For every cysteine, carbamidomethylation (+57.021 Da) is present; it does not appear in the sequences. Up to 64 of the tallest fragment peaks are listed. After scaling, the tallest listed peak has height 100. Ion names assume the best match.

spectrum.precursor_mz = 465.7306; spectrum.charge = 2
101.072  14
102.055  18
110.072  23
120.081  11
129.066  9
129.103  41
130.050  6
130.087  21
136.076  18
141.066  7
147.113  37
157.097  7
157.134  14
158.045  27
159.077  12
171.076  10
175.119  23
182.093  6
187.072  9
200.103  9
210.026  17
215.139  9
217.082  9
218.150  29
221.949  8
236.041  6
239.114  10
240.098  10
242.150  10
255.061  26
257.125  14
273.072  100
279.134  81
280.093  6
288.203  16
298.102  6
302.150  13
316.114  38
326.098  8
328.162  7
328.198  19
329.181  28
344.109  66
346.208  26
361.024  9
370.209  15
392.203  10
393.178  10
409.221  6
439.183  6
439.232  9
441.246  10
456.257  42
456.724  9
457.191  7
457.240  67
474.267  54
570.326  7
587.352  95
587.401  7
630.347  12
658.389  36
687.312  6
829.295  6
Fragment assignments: y1 = 147.113; y2 = 218.150; y4 = 346.208; y5 = 474.267; y6 = 587.352; b1 = 158.045; b3 = 344.109; b4 = 457.191; y1-H2O = 129.103; y1-NH3 = 130.087; y4-H2O = 328.198; y4-NH3 = 329.181; y5-NH3 = 457.240; y6-NH3 = 570.326; b3-H2O = 326.098; b4-H2O = 439.183; a1 = 130.050; a2 = 187.072; a3 = 316.114; p-H2O++ = 456.724; int(AG) = 129.066; int(QA) = 200.103; int(IQ) = 242.150; int(QAG) = 257.125; int(QAGA) = 328.162; int(IQAG) = 370.209; imm(Q) = 101.072; imm(E) = 102.055
Matches:
1. [+27.9949]-EGEIQAGAK [very likely, 90%]
Modified residues: formylation on the N-terminus
Chemical formula: C38H63N11O16
Calculated monoisotopic mass: 929.4454 Da
Error: +1.3 ppm
Share of listed intensity explained: 53%
Protein's organism: Homo sapiens
Order taken from the database: G2-E3, A6-G7

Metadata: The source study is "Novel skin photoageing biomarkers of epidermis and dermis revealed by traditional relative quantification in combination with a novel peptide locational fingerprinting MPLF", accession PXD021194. The sample under study is from Homo sapiens. Sample details: material: skin epidermis. enzyme=trypsin. Recorded with HCD fragmentation (instrument: Q Exactive).